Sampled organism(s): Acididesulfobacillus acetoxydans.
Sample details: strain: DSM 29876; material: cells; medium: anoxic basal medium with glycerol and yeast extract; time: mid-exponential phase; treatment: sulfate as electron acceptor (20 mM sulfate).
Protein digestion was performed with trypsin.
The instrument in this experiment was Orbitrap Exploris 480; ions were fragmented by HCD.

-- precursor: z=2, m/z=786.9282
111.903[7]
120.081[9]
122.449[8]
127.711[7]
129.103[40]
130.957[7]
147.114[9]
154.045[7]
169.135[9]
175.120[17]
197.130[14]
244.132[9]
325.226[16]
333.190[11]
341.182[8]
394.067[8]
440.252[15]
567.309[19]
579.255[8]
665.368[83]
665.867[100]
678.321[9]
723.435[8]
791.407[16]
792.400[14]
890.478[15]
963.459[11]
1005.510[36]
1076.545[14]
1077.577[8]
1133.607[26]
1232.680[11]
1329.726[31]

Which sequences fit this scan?
SGVPVKDVLVMDASR [high, 99%]

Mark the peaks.
y12++ iso1 at 665.87 | y12++ at 665.37 | y9 at 1005.51 | y12 at 1329.73 | y10 at 1133.61 | y10++ at 567.31 | y1 at 175.12 | int PVK at 325.23 | y7 at 791.41 | b5 at 440.25 | y8 at 890.48 | int VP at 197.13 | y3 at 333.19 | y11 at 1232.68 | b3 at 244.13 | int VP-CO at 169.14 | y6 at 678.32 | y5 at 579.26 | b4 at 341.18

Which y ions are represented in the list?
y1, y3, y5, y6, y7, y8, y9, y10, y11 and y12.

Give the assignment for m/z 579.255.
The annotation at m/z 579.255 is y5, which stands for the last 5 residues (MDASR), charge 1+.